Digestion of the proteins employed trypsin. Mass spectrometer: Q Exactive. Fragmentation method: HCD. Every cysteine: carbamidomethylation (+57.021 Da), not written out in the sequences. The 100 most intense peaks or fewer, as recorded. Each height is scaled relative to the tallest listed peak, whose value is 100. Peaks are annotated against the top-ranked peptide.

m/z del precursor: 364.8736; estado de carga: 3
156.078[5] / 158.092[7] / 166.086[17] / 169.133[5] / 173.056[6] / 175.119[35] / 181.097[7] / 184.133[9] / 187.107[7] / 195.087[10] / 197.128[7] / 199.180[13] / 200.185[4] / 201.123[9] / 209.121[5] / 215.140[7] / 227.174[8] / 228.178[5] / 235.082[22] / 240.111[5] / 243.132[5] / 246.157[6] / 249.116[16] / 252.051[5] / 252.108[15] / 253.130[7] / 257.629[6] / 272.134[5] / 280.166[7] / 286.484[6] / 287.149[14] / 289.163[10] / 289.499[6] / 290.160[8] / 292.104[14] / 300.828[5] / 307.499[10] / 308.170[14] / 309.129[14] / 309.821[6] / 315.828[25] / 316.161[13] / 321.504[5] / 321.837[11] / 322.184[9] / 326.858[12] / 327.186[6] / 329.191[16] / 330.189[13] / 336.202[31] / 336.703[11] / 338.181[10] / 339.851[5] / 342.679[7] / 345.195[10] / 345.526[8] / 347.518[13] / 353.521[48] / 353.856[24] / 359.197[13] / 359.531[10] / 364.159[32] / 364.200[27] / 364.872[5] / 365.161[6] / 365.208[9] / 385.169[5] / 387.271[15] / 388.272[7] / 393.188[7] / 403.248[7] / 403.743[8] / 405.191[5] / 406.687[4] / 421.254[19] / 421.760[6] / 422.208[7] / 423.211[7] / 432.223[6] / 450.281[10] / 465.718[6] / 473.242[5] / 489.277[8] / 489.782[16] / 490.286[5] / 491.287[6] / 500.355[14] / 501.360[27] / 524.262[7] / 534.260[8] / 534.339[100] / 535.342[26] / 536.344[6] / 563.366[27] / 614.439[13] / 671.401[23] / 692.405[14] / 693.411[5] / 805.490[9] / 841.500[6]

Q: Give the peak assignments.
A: 387.271 y3, 534.339 y4, 671.401 y5, 336.202 y5^2+, 841.500 y7, 421.254 y7^2+, 489.782 y8^2+, 326.858 y8^3+, 252.108 b2, 309.129 b3, 422.208 b4, 235.082 b2-17, 292.104 b3-17, 405.191 b4-17, 423.211 b7-17^2+, 359.197 p-17^3+, 364.872 p^3+, 308.170 internal HGI, 336.703 y5^2+ iso1, 359.531 p-17^3+ iso1, 388.272 y3 iso1, 421.760 y7^2+ iso1, 490.286 y8^2+ iso1, 535.342 y4 iso1, 536.344 y4 iso2

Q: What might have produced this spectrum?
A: NHGIHFRVL
Certainty: secure, 99%